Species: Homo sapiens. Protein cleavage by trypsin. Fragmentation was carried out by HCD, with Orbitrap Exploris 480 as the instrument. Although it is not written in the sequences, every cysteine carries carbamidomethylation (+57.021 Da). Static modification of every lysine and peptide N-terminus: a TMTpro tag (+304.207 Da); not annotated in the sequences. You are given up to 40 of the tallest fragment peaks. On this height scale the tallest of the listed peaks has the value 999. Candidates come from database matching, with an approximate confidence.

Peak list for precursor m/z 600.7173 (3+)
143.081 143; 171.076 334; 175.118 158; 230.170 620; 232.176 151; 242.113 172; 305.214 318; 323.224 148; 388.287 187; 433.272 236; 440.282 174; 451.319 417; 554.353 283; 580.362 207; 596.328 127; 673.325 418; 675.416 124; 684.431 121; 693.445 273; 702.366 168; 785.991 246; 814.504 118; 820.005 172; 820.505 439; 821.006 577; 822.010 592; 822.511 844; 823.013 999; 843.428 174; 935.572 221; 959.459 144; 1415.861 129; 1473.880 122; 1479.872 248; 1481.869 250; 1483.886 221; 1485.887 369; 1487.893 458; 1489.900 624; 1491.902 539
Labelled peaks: y1 451.319; y2 580.362; y3 693.445; y5 935.572; b1 433.272; b4²⁺ 554.353; b6²⁺ 675.416; tag ion 305.214
Best hit: QKLELEK
Chance of being right: 0.75
Alternative assignments: QLEKLEK (confidence 0.10); KQIELEK (confidence 0.05)
Different peptides fit this precursor.